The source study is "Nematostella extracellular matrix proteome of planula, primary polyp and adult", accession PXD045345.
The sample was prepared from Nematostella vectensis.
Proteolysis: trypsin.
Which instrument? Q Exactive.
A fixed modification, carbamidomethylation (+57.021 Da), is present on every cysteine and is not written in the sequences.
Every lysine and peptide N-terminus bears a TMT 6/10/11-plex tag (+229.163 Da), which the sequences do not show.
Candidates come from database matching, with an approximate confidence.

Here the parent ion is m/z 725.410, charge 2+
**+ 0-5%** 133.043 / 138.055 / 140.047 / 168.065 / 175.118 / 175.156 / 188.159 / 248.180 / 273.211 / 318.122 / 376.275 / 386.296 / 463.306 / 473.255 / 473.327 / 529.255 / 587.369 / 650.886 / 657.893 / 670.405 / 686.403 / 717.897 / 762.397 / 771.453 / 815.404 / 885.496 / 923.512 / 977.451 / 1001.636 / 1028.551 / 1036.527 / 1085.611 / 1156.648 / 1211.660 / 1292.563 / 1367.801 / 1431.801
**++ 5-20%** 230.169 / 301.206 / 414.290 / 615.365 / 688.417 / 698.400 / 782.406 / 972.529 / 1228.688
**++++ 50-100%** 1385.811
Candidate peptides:
* AISNM[Oxidation]PQSK (99%)
Formula: C56[13C]8H110N14[15N]2O19S
Explained intensity: 39%
Source protein: Aminopeptidase (NEMVEDRAFT_v1g613, A7T1A0)
Identified fragments: 230.169 whole tag, 273.211 a_1, 301.206 b_1, 376.275 y_1, 386.296 a_2, 414.290 b_2, 463.306 y_2, 473.327 a_3, 587.369 a_4, 615.365 b_4, 670.405 y_4-18, 688.417 y_4, 698.400 b_5-64, 762.397 b_5, 771.453 y_5-64, 885.496 y_6-64, 923.512 b_7-64, 972.529 y_7-64, 1036.527 y_7, 1085.611 y_8-64